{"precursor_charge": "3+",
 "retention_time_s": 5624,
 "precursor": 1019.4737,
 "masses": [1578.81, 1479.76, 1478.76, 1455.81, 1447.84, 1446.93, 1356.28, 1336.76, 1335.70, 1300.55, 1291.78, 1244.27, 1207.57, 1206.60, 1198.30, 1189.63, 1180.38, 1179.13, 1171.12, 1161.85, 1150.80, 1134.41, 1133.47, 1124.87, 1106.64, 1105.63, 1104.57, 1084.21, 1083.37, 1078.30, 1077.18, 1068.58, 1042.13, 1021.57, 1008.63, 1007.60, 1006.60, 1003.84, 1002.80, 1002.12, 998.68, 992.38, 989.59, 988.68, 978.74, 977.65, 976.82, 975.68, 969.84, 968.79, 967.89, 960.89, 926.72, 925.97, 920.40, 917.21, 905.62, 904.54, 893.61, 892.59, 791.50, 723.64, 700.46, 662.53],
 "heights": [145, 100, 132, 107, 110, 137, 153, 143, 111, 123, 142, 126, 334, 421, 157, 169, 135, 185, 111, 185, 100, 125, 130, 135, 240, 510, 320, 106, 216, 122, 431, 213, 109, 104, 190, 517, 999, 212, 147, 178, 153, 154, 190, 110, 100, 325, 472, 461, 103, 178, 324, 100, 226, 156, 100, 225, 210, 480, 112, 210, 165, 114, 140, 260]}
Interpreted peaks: y(5) 662.53; b(6) 700.46; y(6) 791.50; y(7) 892.59; y(7) isotope 893.61; b(8) 904.54; b(8) isotope 905.62; b(17)-H2O^2 917.21; y(15)^2 920.40; b(17)^2 925.97; b(9) 975.68; b(18)^2 976.82; y(8)-NH3 989.59; y(8) 1006.60; y(8) isotope 1007.60; y(19)^2 1077.18; b(20)^2 1083.37; b(10) 1104.57; y(9) 1105.63; y(9) isotope 1106.64; y(20)^2 1150.80; y(21)^2 1179.13; b(22)^2 1198.30; y(10) 1206.60; y(10) isotope 1207.57; y(23)^2 1300.55; y(11) 1335.70; b(26)-H2O^2 or y(12)-NH3 1446.93; b(26)^2 or y(26)-H2O^2 1455.81; b(14) 1478.76; b(14) isotope 1479.76; y(13) 1578.81
Plausible peptides:
#1 KVDDLEGFAEGGM(ox)IDQETVNTEWETVK (99%)
PTMs: oxidation on M13 | Molecular formula: C131H202N32O50S | Precursor mass error: +0.8 ppm | Explained intensity: 63% | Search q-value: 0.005 | Organism: Homo sapiens | Termini: one end was not made by the enzyme | Stretches of unproven order: K1-D4, L5-E6, M13-I14, D15-Q16, W23-K27

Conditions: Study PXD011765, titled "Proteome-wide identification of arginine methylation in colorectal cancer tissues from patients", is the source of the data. The sample comes from Homo sapiens. Experimental condition: material: colon tumour tissue, pooled from 10 patients; clinical group: colorectal cancer stage II and III. Peptides were generated by digestion with trypsin. The mass spectrometer used was LTQ Orbitrap Velos, with CID as the fragmentation method. MS2 resolution: low (0.5 m/z tolerance).